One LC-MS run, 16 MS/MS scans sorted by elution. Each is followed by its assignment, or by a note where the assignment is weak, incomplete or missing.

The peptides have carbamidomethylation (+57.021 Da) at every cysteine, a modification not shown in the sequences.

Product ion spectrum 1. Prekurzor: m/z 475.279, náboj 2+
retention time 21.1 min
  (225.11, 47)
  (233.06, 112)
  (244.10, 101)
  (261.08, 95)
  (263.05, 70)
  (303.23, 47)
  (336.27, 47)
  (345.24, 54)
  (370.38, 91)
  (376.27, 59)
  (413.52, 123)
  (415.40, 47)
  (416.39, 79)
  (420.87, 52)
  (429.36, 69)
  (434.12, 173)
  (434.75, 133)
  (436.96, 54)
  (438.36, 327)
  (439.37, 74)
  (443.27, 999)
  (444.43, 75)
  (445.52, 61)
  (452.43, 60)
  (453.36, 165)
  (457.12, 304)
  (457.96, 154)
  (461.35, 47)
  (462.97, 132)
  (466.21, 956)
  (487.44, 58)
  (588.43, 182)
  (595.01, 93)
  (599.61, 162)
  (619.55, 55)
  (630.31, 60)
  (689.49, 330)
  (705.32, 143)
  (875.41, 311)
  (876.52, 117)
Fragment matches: 303.23 [y_2], 416.39 [y_3], 487.44 [y_4], 588.43 [y_5], 689.49 [y_6], 261.08 [b_2], 233.06 [a_2], 244.10 [y_4^2+ or b_2-17], 466.21 [prec-18^2+]
Call: M(+15.99)LTTAIKR
Assignment confidence: near certain
Runners-up: none in contention
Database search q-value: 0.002
Neutral mass: 948.543 Da

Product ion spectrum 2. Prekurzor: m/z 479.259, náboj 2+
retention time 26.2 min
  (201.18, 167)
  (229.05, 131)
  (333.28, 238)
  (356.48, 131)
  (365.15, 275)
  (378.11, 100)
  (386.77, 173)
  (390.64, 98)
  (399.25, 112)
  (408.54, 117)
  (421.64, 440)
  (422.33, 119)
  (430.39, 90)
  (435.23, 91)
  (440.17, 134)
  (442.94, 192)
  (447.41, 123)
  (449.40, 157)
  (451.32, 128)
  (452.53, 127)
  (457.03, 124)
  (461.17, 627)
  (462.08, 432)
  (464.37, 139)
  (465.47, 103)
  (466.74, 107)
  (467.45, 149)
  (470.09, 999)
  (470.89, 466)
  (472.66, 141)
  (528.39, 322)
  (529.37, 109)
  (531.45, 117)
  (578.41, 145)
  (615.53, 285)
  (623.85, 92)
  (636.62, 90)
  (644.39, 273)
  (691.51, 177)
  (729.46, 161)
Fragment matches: 333.28 [y_3], 430.39 [y_4], 531.45 [y_5], 386.77 [y_8^2+], 422.33 [y_9^2+], 528.39 [b_6], 470.09 [prec-18^2+], 529.37 [b_6 iso1]
Call: NAGIATPASR
Assignment confidence: toss-up
Runners-up: none in contention
Neutral mass: 956.503 Da

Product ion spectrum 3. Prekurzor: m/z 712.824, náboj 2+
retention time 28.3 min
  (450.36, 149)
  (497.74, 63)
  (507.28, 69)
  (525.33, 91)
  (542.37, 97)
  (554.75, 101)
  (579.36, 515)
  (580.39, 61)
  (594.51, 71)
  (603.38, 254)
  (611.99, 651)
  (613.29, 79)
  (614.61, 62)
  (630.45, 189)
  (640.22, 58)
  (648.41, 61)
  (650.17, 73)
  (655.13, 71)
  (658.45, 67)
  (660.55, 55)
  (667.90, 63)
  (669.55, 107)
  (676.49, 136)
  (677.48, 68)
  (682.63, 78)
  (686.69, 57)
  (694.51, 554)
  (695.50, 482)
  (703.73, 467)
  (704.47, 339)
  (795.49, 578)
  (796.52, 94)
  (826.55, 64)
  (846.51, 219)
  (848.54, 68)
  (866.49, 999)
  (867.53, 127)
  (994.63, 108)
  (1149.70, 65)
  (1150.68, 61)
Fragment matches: 450.36 [y_3], 579.36 [y_4], 694.51 [y_5], 795.49 [y_6], 866.49 [y_7], 994.63 [y_8], 554.75 [y_9^2+], 611.99 [y_10^2+], 669.55 [y_11^2+], 630.45 [b_6], 846.51 [b_8], 676.49 [y_5-18], 848.54 [y_7-18], 542.37 [b_5-17], 613.29 [b_6-17], 703.73 [prec-18^2+], 580.39 [y_4 iso1], 796.52 [y_6 iso1], 867.53 [y_7 iso1]
Call: SDNNKATDEFQR
Assignment confidence: near certain
Runners-up: none in contention
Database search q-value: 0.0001
Neutral mass: 1423.633 Da

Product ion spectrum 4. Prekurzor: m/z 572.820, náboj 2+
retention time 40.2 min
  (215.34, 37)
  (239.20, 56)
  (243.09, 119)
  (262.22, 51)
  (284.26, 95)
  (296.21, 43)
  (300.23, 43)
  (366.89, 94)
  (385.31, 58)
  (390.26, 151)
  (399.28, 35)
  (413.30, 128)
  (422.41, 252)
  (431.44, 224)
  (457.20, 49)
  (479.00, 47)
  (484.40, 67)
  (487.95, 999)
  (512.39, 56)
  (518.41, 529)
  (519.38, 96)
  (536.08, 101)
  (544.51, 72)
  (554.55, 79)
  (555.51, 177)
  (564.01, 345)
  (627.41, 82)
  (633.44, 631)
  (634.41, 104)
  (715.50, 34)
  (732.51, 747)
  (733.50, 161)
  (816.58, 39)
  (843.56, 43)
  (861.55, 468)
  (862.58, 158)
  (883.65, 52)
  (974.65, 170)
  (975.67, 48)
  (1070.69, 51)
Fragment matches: 262.22 [y_2], 390.26 [y_3], 518.41 [y_4], 633.44 [y_5], 732.51 [y_6], 366.89 [y_6^2+], 861.55 [y_7], 431.44 [y_7^2+], 974.65 [y_8], 487.95 [y_8^2+], 544.51 [y_9^2+], 284.26 [b_3], 413.30 [b_4], 512.39 [b_5], 627.41 [b_6], 883.65 [b_8], 715.50 [y_6-17], 843.56 [y_7-18], 422.41 [y_7-18^2+], 479.00 [y_8-18^2+], 1070.69 [y_9-17], 385.31 [a_4], 484.40 [a_5], 564.01 [prec-18^2+], 519.38 [y_4 iso1], 634.41 [y_5 iso1], 733.50 [y_6 iso1], 862.58 [y_7 iso1], 975.67 [y_8 iso1]
Call: GLLEVDKQSR
Assignment confidence: near certain
Runners-up: none in contention
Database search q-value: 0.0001
Neutral mass: 1143.625 Da

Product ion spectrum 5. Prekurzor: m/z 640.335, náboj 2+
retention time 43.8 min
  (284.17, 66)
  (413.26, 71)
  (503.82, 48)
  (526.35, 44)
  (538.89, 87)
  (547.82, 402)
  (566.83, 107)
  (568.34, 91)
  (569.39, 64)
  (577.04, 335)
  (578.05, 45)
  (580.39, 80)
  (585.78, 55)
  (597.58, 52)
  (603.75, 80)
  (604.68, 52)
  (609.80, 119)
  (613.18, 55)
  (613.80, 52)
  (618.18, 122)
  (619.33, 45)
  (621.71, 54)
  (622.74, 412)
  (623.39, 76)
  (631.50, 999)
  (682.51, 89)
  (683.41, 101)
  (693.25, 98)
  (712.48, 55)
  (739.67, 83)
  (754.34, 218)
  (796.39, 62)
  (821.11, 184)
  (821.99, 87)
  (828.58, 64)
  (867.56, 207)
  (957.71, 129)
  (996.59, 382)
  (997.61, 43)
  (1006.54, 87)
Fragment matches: nothing assigned
Call: no confident match
Neutral mass: 1278.655 Da

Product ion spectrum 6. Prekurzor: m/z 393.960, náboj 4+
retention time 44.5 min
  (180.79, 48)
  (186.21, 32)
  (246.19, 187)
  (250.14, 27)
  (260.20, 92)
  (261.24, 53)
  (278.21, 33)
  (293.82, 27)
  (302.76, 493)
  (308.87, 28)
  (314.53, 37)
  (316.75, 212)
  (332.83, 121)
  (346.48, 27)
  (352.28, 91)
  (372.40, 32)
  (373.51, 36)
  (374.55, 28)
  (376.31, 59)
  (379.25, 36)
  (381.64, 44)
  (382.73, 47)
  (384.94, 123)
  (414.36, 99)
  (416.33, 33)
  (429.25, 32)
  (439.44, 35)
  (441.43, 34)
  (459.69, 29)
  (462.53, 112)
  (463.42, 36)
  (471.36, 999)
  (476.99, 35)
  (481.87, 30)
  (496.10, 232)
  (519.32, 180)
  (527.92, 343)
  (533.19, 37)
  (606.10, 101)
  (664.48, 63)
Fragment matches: 246.19 [y_2], 332.83 [y_6^2+], 414.36 [y_7^2+], 471.36 [y_8^2+], 527.92 [y_9^2+], 352.28 [y_9^3+], 186.21 [b_2], 372.40 [b_4], 519.32 [b_5], 260.20 [b_5^2+], 316.75 [b_6^2+], 462.53 [y_8-18^2+]
Call: GKEGFINYPHSPVK
Assignment confidence: near certain
Runners-up: none in contention
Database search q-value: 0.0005
Neutral mass: 1571.811 Da

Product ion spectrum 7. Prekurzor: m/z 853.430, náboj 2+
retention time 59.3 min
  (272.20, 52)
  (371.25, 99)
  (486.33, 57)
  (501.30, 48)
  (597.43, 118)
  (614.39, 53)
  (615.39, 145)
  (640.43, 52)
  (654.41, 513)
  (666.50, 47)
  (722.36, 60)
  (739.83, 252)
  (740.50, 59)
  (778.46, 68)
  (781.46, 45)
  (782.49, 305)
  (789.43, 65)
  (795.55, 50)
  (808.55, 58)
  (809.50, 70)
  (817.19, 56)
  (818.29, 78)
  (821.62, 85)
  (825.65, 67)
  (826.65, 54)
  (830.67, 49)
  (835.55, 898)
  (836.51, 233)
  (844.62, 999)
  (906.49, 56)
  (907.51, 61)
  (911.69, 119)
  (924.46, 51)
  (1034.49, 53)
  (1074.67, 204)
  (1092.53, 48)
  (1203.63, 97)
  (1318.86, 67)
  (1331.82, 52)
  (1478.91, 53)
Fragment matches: 272.20 [y_2], 371.25 [y_3], 597.43 [y_5], 654.41 [y_6], 782.49 [y_7], 911.69 [y_8], 1074.67 [y_9], 1203.63 [y_10], 1331.82 [y_11], 666.50 [y_11^2+], 1478.91 [y_12], 739.83 [y_12^2+], 789.43 [y_13^2+], 795.55 [b_6], 924.46 [b_7], 486.33 [b_4-17], 614.39 [b_5-18], 615.39 [b_5-17], 778.46 [b_6-17], 906.49 [b_7-18], 907.51 [b_7-17], 1034.49 [b_8-18], 1092.53 [b_9-17], 844.62 [prec-18^2+]
Call: QVFQEYEKGPEVPR
Assignment confidence: near certain
Runners-up: none in contention
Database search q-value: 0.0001
Neutral mass: 1704.845 Da

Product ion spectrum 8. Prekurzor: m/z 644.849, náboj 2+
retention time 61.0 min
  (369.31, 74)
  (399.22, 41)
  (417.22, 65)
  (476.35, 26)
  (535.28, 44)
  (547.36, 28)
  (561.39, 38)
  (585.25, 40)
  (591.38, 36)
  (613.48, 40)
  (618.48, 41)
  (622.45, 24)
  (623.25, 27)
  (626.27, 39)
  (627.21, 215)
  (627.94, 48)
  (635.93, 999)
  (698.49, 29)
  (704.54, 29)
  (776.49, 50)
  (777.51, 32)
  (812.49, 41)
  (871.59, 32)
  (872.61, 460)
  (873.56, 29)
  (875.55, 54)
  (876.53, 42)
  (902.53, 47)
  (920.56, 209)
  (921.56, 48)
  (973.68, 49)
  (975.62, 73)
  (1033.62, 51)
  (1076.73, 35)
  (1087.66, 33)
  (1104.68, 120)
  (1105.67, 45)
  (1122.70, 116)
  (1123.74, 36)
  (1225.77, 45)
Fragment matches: nothing assigned
Call: unidentified
Neutral mass: 1287.683 Da

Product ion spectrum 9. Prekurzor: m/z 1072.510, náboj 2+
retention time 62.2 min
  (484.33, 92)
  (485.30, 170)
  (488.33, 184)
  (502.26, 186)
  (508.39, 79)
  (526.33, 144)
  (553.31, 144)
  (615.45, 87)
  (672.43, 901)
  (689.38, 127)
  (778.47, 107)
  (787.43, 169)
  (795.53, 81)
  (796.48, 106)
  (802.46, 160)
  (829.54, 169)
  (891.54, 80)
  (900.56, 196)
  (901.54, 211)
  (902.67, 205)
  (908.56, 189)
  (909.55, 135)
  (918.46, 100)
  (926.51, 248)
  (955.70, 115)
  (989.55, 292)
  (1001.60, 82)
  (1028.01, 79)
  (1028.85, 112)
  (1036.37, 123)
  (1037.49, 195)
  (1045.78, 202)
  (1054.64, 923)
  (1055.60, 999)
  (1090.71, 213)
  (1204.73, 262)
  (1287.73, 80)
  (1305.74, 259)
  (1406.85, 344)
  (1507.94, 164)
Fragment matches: 488.33 [y_4], 989.55 [y_9], 1090.71 [y_10], 1204.73 [y_11], 1305.74 [y_12], 1406.85 [y_13], 1507.94 [y_14], 955.70 [y_18^2+], 1054.64 [b_10], 1287.73 [y_12-18], 1037.49 [b_10-17]
Call: SFSSNNTTTNTSSNNVDILK
Assignment confidence: near certain
Runners-up: none in contention
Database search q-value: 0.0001
Neutral mass: 2143.005 Da

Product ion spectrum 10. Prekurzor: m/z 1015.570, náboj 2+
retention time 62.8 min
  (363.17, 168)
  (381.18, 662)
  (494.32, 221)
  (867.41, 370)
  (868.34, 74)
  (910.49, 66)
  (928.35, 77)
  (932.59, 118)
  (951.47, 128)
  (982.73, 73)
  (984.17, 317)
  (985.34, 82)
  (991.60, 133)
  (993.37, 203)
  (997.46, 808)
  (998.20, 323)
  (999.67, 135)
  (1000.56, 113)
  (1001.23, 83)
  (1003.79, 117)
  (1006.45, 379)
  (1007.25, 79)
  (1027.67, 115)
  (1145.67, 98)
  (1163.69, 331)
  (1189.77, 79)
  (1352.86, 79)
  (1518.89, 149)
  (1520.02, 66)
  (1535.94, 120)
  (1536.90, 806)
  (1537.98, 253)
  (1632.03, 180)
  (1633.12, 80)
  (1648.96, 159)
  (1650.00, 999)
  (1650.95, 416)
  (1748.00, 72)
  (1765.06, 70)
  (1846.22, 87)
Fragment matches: nothing assigned
Call: none found
Neutral mass: 2029.125 Da

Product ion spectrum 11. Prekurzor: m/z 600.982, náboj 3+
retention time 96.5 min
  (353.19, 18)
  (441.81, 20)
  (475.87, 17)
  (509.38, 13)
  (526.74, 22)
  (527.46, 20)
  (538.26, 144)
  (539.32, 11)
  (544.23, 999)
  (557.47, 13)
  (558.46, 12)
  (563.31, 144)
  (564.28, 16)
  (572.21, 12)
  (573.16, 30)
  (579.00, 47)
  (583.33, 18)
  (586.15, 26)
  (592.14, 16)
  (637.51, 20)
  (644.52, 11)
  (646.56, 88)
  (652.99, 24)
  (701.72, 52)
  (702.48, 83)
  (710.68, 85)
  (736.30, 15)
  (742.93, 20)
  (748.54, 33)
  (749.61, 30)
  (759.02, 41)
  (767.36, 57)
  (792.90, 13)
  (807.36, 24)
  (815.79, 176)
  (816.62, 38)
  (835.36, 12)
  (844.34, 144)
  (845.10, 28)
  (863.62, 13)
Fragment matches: nothing assigned
Call: no reliable match
Neutral mass: 1799.924 Da

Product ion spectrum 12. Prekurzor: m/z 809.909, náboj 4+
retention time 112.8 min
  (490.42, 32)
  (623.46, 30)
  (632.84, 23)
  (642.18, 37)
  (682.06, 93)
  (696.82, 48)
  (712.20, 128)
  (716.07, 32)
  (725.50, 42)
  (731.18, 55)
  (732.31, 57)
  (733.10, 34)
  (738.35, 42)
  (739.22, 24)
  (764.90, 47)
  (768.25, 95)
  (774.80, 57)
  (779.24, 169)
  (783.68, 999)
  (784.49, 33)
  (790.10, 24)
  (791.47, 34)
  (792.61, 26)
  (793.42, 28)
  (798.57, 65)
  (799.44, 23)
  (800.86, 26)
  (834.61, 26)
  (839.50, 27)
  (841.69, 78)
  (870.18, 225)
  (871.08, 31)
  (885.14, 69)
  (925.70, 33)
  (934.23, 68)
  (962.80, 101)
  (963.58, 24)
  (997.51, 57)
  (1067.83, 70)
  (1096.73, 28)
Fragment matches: nothing assigned
Call: no confident match
Neutral mass: 3235.607 Da

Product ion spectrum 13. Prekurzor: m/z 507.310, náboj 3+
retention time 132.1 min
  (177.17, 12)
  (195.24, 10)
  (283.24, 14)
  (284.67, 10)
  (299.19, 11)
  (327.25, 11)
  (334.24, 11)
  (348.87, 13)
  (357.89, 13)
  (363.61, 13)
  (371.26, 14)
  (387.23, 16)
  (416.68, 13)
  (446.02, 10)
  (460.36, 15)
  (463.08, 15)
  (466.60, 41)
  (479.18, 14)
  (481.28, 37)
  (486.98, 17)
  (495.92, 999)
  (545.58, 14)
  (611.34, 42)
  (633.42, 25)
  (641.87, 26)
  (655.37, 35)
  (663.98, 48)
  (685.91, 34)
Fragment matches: nothing assigned
Call: none found
Neutral mass: 1518.908 Da

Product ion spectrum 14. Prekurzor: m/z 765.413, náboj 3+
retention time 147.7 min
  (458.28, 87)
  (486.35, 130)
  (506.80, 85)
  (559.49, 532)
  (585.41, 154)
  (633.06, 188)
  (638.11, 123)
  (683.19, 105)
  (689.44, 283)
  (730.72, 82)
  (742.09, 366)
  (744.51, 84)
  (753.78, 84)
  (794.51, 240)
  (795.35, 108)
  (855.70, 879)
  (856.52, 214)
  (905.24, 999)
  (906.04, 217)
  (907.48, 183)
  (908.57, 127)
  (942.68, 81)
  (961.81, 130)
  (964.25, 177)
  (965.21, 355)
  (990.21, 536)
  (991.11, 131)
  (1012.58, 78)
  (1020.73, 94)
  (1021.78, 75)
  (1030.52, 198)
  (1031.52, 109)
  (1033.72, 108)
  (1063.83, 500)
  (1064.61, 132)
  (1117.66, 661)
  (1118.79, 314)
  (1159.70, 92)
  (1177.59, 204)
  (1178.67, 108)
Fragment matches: 794.51 [y_6], 907.48 [y_7], 1020.73 [y_8], 1117.66 [y_9], 559.49 [y_9^2+], 633.06 [y_10^2+], 855.70 [y_15^2+], 905.24 [y_16^2+], 961.81 [y_17^2+], 990.21 [y_18^2+], 1063.83 [y_19^2+], 486.35 [b_5], 585.41 [b_6], 1030.52 [b_11], 1177.59 [b_12], 638.11 [b_13^2+], 1012.58 [b_11-18], 506.80 [b_11-18^2+], 942.68 [b_18-18^2+], 458.28 [a_5], 742.09 [y_20^3+ or b_15-18^2+], 795.35 [y_6 iso1], 908.57 [y_7 iso1], 1021.78 [y_8 iso1], 1031.52 [b_11 iso1], 1118.79 [y_9 iso1], 1178.67 [b_12 iso1]
Call: APFGIVGSETAFPLLYTHFVK
Assignment confidence: near certain
Runners-up: none in contention
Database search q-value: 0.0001
Neutral mass: 2293.217 Da

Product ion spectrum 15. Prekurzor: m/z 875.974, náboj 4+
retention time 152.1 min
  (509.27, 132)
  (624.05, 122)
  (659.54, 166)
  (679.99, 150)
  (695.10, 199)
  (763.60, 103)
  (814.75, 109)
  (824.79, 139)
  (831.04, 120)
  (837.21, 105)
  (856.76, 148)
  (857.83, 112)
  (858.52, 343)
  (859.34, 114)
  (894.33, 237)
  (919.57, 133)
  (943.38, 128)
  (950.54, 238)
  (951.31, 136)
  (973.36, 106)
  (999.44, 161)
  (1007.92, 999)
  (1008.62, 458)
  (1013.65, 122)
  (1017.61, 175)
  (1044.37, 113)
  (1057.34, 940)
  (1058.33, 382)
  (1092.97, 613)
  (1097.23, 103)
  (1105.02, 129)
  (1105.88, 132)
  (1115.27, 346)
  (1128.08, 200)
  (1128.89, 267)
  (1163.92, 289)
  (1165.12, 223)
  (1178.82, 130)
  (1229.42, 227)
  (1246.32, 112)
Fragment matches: 1017.61 [y_9], 509.27 [y_9^2+], 950.54 [y_17^2+], 1007.92 [y_18^2+], 1057.34 [y_19^2+], 1092.97 [y_20^2+], 1128.08 [y_21^2+], 1163.92 [y_22^2+], 1229.42 [y_23^2+], 1044.37 [b_11], 1178.82 [b_24^2+]
Call: GMQSSALAQAVMAAAVNIDNLSVIKPVIMPVAYK
Assignment confidence: very likely
Runners-up: none in contention
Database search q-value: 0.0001
Neutral mass: 3499.867 Da

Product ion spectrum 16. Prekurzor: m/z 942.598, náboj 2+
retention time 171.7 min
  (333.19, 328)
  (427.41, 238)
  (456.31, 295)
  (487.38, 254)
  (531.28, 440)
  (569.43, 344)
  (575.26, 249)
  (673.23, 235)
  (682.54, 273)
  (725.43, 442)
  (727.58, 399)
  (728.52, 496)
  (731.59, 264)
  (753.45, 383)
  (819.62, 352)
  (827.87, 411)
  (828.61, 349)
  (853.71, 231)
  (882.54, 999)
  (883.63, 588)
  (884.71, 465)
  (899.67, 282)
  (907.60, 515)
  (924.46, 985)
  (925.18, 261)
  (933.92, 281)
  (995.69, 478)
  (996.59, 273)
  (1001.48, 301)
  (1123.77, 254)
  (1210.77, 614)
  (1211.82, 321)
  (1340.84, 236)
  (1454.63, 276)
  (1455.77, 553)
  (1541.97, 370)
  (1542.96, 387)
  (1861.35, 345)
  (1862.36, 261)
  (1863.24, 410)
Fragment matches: nothing assigned
Call: no peptide assigned
Neutral mass: 1883.181 Da

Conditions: Organism(s): Staphylococcus aureus subsp. aureus str. Newman. The protease here was trypsin. How were the ions fragmented? By CID. Fragment masses are of low resolution, good to about 0.5 m/z.